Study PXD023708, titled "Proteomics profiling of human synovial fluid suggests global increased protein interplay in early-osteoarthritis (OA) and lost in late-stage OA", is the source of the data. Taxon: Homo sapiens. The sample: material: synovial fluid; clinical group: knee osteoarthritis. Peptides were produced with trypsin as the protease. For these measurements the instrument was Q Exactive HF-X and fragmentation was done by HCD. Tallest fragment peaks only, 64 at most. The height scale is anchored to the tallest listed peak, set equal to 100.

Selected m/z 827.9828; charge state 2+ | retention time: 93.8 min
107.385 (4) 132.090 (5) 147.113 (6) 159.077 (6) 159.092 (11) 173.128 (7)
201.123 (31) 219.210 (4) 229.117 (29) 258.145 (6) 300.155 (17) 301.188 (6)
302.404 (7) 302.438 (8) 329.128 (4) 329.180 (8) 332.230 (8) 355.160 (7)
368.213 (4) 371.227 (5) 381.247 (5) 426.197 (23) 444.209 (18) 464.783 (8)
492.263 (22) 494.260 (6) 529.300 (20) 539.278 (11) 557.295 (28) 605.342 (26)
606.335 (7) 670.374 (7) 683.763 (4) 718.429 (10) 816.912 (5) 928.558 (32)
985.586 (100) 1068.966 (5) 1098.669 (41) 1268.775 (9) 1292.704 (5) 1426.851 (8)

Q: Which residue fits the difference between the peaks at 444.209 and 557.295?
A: Observed difference: 113.086. Matching residue: leucine or isoleucine (L/I). Residue mass: 113.084.

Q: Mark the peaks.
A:
m/z 985.586: y8
m/z 1098.669: y9
m/z 928.558: y7
m/z 201.123: a2
m/z 229.117: b2
m/z 557.295: b6
m/z 605.342: y4
m/z 426.197: b5-H2O
m/z 492.263: y3
m/z 529.300: a6
m/z 444.209: b5
m/z 300.155: b3
m/z 539.278: b6-H2O
m/z 718.429: y5
m/z 1268.775: y11
m/z 329.180: int(IASG)
m/z 1426.851: y13
m/z 332.230: y2
m/z 464.783: y7++
m/z 670.374: b7
m/z 258.145: int(SGL)
m/z 159.077: int(AS)
m/z 147.113: y1
m/z 381.247: int(LIGP)
m/z 371.227: int(SGLI)

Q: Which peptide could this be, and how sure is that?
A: DIASGLIGPLIIC(cam)K(cam)K (confidence 90%)

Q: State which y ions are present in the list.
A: y1, y2, y3, y4, y5, y7, y8, y9, y11 and y13.

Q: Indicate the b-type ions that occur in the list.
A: b2, b3, b5, b6 and b7.

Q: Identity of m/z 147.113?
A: At m/z 147.113 the ion is y1, which denotes the last residue (K), charge 1+.